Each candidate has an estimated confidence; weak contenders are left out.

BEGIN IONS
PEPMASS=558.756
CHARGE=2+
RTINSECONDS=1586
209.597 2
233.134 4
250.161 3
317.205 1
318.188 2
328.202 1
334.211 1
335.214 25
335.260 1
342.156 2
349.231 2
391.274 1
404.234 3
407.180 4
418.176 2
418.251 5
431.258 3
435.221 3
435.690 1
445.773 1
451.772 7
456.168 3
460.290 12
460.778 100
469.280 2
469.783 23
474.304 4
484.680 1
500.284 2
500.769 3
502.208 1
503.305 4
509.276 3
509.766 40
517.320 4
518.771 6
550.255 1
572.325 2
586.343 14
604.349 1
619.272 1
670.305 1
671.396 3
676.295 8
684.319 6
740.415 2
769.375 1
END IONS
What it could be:
  SR[+6.0201]VS[+79.9663]VS[+79.9663]PGR[+6.0201] | 99%
Mods: a heavy SILAC label on R2, phosphorylation on S4, phosphorylation on S6 and a heavy SILAC label on R9
Bond coverage: 4 of 8
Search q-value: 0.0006
From protein: Serine/arginine repetitive matrix protein 1 (SRRM1, Q8IYB3)
Location: 426-434
Organism: Homo sapiens
Annotated peaks: 335.214 y3 | 502.208 y4 | 250.161 b2 | 349.231 b3 | 317.205 y3-H2O | 318.188 y3-NH3 | 404.234 y4-H3PO4 | 503.305 y5-H3PO4 | 670.305 y6-H3PO4 | 769.375 y7-H3PO4 | 233.134 b2-NH3 | 418.251 b4-H3PO4 | 517.320 b5-H3PO4 | 684.319 b6-H3PO4 | 509.766 prec-H3PO4(2+)

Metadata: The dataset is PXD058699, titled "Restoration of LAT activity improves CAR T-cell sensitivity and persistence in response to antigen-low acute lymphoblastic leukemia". The biological source of the sample is Homo sapiens. Recorded for this sample: strain: Jurkat (CD22BBz CAR clone) co-incubated with NALM6; material: cells; time: 15 min co-incubation; extract: phosphopeptides (TiO2 and Fe-NTA enrichment); fraction: high pH fraction 11. Cleaved with trypsin. The spectra come from Q Exactive HF-X, and fragmentation was by HCD.